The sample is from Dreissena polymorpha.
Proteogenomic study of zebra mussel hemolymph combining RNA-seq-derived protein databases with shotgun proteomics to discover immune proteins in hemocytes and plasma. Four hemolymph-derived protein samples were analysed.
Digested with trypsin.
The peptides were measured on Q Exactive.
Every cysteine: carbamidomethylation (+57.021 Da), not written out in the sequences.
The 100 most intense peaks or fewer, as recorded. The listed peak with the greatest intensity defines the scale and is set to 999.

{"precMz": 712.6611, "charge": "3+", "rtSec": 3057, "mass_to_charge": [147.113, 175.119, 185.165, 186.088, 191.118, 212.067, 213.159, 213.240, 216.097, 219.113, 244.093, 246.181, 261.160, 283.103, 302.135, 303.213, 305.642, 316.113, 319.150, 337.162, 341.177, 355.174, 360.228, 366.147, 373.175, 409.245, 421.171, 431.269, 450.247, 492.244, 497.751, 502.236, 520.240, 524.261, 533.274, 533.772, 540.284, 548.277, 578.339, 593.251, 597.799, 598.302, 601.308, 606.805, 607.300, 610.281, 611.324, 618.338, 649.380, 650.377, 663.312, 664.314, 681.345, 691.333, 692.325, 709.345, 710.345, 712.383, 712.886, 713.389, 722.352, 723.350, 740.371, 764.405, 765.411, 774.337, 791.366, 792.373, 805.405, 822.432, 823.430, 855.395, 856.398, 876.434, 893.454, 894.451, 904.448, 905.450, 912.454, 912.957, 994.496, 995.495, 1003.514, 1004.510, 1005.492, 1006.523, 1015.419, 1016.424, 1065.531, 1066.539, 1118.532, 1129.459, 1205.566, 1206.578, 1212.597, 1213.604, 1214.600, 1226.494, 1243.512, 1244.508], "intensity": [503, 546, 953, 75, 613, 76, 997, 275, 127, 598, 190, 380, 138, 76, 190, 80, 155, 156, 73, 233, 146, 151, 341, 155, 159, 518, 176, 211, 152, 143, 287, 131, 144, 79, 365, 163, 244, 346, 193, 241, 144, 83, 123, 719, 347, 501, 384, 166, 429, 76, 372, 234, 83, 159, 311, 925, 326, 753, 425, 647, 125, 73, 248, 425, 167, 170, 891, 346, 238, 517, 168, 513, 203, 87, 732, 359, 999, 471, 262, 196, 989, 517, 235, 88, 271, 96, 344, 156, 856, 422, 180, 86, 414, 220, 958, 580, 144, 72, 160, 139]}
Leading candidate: QAHLCVLANNCDEAMYVK
Reliability: confident
Molecular formula: C89H142N26O29S3 | Calculated mass: 2134.9598 Da | Precursor error: +0.8 ppm | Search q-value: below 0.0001 | Residues whose order the peaks leave open: Q1-H3
What each peak is: 147.11 = y1; 246.18 = y2; 305.64 = b5++; 316.11 = int. DEA; 319.15 = b3-H2O; 337.16 = b3; 355.17 = b6++; 366.15 = int. AMY; 409.25 = y3; 450.25 = b4; 540.28 = y4; 593.25 = b5-NH3; 610.28 = b5; 611.32 = y5; 691.33 = b6-H2O; 692.33 = b6-NH3; 709.35 = b6; 710.35 = b6 isotope; 722.35 = y6-H2O; 723.35 = y6-H2O isotope; 740.37 = y6; 805.41 = b7-NH3; 822.43 = b7; 823.43 = b7 isotope; 855.40 = y7; 856.40 = y7 isotope; 876.43 = b8-NH3; 893.45 = b8; 894.45 = b8 isotope; 1015.42 = y8; 1016.42 = y8 isotope; 1129.46 = y9; 1226.49 = y10-NH3; 1243.51 = y10; 1244.51 = y10 isotope
Apparently also in the isolation window: AFSDVIQDANTSR, charge 2, m/z 712.34; its peaks: 175.12 = y1; 219.11 = b2; 421.17 = b4; 520.24 = b5; 548.28 = y5; 791.37 = y7; 904.45 = y8; 1003.51 = y9